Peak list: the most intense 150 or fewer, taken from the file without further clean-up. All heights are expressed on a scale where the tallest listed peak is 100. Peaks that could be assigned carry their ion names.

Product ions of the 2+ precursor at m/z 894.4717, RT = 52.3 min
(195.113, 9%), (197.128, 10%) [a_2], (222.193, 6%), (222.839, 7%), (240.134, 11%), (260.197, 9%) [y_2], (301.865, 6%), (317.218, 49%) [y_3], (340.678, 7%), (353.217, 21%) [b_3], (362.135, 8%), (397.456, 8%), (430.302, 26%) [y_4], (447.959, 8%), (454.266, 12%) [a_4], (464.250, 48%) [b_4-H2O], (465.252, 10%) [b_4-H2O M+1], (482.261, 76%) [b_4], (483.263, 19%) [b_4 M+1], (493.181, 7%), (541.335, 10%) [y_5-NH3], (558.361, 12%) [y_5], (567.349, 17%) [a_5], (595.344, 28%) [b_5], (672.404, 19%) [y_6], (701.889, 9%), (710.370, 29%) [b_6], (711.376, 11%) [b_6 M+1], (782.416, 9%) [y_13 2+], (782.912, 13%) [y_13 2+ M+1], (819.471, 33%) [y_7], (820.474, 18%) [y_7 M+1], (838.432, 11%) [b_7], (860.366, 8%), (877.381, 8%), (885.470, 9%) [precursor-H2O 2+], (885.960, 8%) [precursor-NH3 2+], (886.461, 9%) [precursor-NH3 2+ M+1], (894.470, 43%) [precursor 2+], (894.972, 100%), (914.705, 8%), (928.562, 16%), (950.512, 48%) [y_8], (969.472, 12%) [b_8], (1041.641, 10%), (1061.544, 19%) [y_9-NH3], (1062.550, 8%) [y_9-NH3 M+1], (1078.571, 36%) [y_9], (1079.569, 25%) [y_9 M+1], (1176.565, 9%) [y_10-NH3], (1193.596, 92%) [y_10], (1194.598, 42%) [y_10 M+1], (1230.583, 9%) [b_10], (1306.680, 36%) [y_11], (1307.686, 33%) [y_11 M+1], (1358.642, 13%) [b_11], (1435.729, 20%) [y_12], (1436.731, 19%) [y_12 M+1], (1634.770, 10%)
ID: [Gln->pyro-Glu]-QIKEIDQMFNQIGIK
Posterior probability: 99%
Mods: cyclisation to pyroglutamate on the N-terminus; Elemental formula: C80H130N20O24S; Precursor mass error: +0.1 ppm; Matched intensity: 80%; Bond coverage: 12 of 14; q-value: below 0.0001; Protein: Succinate dehydrogenase [ubiquinone] flavoprotein subunit, mitochondrial (CTHT_0057970, G0SCP6); Protein's organism: Chaetomium thermophilum

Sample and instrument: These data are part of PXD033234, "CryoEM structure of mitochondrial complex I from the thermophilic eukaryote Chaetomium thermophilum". The material is from Thermochaetoides thermophila. Conditions of this sample: material: purified mitochondrial complex I. Proteins were subjected to digestion with trypsin. Instrument: Orbitrap Fusion Lumos; fragmentation: HCD.